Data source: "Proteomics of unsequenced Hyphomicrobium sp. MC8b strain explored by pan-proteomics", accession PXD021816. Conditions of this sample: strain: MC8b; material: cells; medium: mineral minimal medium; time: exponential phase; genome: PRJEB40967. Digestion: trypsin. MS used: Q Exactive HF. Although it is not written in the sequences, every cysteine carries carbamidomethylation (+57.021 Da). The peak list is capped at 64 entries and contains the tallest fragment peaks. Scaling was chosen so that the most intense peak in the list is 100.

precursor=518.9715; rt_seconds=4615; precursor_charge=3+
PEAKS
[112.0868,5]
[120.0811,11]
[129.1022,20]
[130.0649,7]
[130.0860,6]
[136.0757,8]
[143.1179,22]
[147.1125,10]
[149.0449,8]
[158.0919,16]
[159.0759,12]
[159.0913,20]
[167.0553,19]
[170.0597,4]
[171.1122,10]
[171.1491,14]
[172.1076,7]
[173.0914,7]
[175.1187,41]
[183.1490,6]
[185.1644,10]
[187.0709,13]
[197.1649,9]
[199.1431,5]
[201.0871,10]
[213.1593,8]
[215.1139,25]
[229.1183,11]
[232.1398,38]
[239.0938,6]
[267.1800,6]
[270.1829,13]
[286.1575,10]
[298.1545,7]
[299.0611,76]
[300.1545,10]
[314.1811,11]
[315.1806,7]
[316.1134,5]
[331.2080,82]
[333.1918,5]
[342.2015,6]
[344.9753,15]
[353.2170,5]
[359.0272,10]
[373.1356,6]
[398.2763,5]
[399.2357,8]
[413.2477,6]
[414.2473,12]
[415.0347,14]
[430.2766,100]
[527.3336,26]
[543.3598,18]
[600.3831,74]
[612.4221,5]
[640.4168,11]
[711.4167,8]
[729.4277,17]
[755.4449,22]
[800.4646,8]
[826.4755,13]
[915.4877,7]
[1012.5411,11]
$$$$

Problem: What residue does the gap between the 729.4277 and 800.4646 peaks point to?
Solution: A gap of 71.0369 fits alanine (A), residue mass 71.0371.

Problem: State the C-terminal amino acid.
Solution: Arginine (R)

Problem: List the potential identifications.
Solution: KWVLIDAEGLVVGR
Probability: 0.99

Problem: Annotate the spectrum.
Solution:
112.0868 → immonium R-17
143.1179 → internal GL-28
158.0919 → b2^2
159.0759 → internal DA-28
159.0913 → immonium W
171.1122 → internal GL
171.1491 → internal VV-28
173.0914 → internal AE-28
175.1187 → y1
185.1644 → internal VL-28
187.0709 → internal DA
199.1431 → internal VV
201.0871 → internal AE
213.1593 → internal VL
215.1139 → y2-17
229.1183 → internal ID
232.1398 → y2
270.1829 → internal GLV
298.1545 → b2-17
300.1545 → internal IDA
314.1811 → y3-17
315.1806 → b2
316.1134 → internal DAE
331.2080 → y3
342.2015 → internal LID
373.1356 → internal DAEG
399.2357 → internal WVL
413.2477 → y4-17
414.2473 → b3
430.2766 → y4
527.3336 → b4
543.3598 → y5
600.3831 → y6
612.4221 → a5
640.4168 → b5
711.4167 → y7-18
729.4277 → y7
755.4449 → b6
800.4646 → y8
826.4755 → b7
915.4877 → y9
1012.5411 → b9

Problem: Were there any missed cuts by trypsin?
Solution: The missed-cleavage count is 1, with no cut after K1.

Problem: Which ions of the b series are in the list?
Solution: b2, b3, b4, b5, b6, b7 and b9.